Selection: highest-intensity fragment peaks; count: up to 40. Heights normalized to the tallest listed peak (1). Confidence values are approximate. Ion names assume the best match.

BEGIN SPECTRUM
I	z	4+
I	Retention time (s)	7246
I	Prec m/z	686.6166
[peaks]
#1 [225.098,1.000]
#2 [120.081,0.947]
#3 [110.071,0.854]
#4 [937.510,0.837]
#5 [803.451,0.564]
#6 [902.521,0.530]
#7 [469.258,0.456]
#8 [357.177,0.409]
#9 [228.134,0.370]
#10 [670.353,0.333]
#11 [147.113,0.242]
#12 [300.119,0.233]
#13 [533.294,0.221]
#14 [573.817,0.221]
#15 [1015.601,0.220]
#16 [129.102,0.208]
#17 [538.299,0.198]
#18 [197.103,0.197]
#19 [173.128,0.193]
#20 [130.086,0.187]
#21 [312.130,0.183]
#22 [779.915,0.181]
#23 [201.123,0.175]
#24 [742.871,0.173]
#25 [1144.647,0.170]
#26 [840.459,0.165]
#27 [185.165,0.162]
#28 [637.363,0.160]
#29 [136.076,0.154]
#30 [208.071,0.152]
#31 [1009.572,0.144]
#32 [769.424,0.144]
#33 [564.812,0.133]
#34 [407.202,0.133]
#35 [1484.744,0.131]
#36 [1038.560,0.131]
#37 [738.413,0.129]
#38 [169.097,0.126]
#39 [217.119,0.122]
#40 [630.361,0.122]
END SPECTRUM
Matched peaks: 147.113: y1; 533.294: y5; 670.353: y6; 769.424: y7; 840.459: y8; 937.510: y9; 469.258: y9(2+); 1038.560: y10; 1484.744: y14; 742.871: y14(2+); 225.098: b2; 312.130: b3; 538.299: b5; 637.363: b6; 738.413: b7; 1009.572: b10; 573.817: b11(2+); 630.361: b12(2+); 779.915: b15(2+); 129.102: y1-H2O; 130.086: y1-NH3; 407.202: b4-H2O; 564.812: b11-H2O(2+); 197.103: a2; 169.097: internal PA; 173.128: internal SL-CO; 201.123: internal SL; 300.119: internal PSD; 110.071: immonium H; 120.081: immonium F
First choice: SHSLLVTLASHLPSDFTPAVHASLDK [firm, 99%]
Modifications: none | Molecular formula: C123H195N33O38 | Theoretical neutral mass: 2742.4341 Da | Mass error: +1.2 ppm | Matched intensity: 75% | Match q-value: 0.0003 | Measured neutral mass: 2742.437 Da | Order not shown by the fragments: S1-H2, L8-S10, P13-D15, A22-D25

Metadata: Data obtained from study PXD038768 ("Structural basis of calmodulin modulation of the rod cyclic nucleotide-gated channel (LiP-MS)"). The analysed material came from Bos taurus. Sample details: material: rod outer segment membranes. Enzyme used for proteolysis: trypsin. Instrument = Orbitrap Exploris 480; fragmentation = HCD.